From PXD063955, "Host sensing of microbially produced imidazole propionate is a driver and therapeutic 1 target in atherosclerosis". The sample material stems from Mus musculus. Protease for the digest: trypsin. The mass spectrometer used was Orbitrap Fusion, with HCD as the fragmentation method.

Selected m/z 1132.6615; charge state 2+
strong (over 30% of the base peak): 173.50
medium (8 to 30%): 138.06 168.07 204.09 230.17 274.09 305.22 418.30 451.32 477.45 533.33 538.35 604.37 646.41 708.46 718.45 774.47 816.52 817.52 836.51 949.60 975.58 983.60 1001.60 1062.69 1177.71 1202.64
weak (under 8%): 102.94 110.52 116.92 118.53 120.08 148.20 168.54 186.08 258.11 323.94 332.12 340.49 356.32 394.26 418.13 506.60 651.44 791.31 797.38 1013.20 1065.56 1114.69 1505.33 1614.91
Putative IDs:
* [TMTpro]-LDLQQGQDLLQGLSK[TMTpro] - very high, 99%
PTMs: a TMTpro tag on the N-terminus and a TMTpro tag on K15
Error: +2.3 ppm
Intensity explained: 34%
Protein: Putative helicase MOV-10 (Mov10, P23249)
Measured neutral mass: 2263.308 Da
Order not fixed by the main ion series: Q5-Q7
Peak assignments: 305.22 = tag ion | 418.30 = b1 | 451.32 = y1 | 533.33 = b2 | 538.35 = y2 | 646.41 = b3 | 651.44 = y3 | 708.46 = y4 | 774.47 = b4 | 836.51 = y5 | 949.60 = y6 | 1062.69 = y7 | 1177.71 = y8 | 1202.64 = b8